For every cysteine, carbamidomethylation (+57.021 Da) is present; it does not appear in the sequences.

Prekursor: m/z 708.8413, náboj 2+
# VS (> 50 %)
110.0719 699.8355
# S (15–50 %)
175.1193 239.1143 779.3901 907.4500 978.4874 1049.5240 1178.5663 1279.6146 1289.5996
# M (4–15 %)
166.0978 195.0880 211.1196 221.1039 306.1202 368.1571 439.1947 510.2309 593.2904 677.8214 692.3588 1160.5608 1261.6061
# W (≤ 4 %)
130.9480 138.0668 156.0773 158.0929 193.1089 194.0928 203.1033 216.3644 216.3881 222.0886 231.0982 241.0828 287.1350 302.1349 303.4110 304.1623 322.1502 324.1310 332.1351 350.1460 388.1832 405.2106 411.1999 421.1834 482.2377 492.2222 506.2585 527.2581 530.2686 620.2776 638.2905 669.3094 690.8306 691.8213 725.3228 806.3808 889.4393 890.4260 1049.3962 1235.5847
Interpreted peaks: immonium H at 110.0719; y1-NH3 at 158.0929; y1 at 175.1193; int(TT) at 203.1033; a2 at 211.1196; b2-H2O at 221.1039; int(TE) at 231.0982; b2 at 239.1143; y2-NH3 at 287.1350; int(TEA) at 302.1349; y2 at 304.1623; b3-H2O at 350.1460; b3 at 368.1571; y3-NH3 at 388.1832; y3 at 405.2106; a4 at 411.1999; b4-H2O at 421.1834; b4 at 439.1947; a5 at 482.2377; b5-H2O at 492.2222; y4 at 506.2585; b5 at 510.2309; y5 at 593.2904; b6-H2O at 620.2776; b6 at 638.2905; y6 at 692.3588; prec-H2O++ at 699.8355; b7 at 725.3228; y7 at 779.3901; b8-H2O at 806.3808; y8-H2O at 889.4393; y8-NH3 at 890.4260; y8 at 907.4500; y9 at 978.4874; y10 at 1049.5240; y11-H2O at 1160.5608; y11 at 1178.5663; y12-H2O at 1261.6061; y12 at 1279.6146
Proposed peptide: HTEAAQSVSTTER - 99%
Modified residues: none
Molecular formula: C56H93N19O24
Precursor error: +2.8 ppm
Share of listed intensity explained: 83%
Species: Candidatus Nitrospira
Precursor neutral mass: 1415.668 Da
Order not shown by the fragments: none

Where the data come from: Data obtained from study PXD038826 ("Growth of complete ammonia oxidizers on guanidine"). The specimen is from Candidatus Nitrospira inopinata. Digestion of the proteins employed trypsin. How were the spectra acquired? On Q Exactive HF, using HCD.